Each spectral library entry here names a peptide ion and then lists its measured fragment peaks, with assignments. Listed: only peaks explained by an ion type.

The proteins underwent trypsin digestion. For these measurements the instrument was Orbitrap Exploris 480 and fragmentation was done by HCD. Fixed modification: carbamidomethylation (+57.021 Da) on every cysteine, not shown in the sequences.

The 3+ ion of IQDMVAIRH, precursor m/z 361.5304
• 156.08 : 278 = y1+
• 216.10 : 48 = internal-QD-CO
• 219.08 : 237 = internal-DM-CO
• 225.12 : 41 = b2-NH3+
• 242.15 : 65 = b2+
• 244.09 : 178 = internal-QD
• 247.08 : 150 = internal-DM
• 248.65 : 58 = y4++
• 295.15 : 42 = y2-NH3+
• 298.19 : 63 = y5++
• 312.18 : 176 = y2+
• 341.23 : 88 = internal-AIR
• 357.18 : 264 = b3+
• 375.14 : 67 = internal-QDM
• 425.26 : 299 = y3+
• 476.25 : 138 = y8-H2O++
• 479.27 : 47 = y4-NH3+
• 496.30 : 999 = y4+
• 595.37 : 461 = y5+
• 726.41 : 191 = y6+
• 841.44 : 93 = y7+
How sure: 0.99

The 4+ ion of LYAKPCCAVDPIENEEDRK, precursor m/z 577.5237
• 129.10 : 899 = y1-H2O+
• 136.08 : 999 = imm(Y)
• 147.11 : 124 = y1+
• 183.15 : 229 = internal-PI-CO
• 200.14 : 142 = internal-AK
• 211.15 : 85 = internal-PI
• 249.16 : 659 = a2+
• 258.09 : 99 = internal-PC
• 277.16 : 163 = b2+
• 303.22 : 123 = y2+
• 418.12 : 87 = internal-PCC
• 418.24 : 80 = y3+
• 460.21 : 73 = y7++
• 489.16 : 134 = internal-PCCA
• 547.29 : 133 = y4+
• 556.77 : 88 = y9-NH3++
• 565.28 : 472 = y9++
• 588.23 : 92 = internal-PCCAV
• 611.27 : 115 = y15+++
• 622.80 : 83 = y10++
• 676.33 : 122 = y5+
• 703.26 : 436 = internal-PCCAVD
• 773.35 : 87 = y6-NH3+
• 790.37 : 394 = y6+
• 901.41 : 145 = y7-H2O+
• 902.39 : 482 = y7-NH3+
• 916.41 : 249 = y15++
• 919.42 : 645 = y7+
• 1032.50 : 144 = y8+
• 1129.55 : 400 = y9+
• 1244.59 : 134 = y10+
How sure: 0.99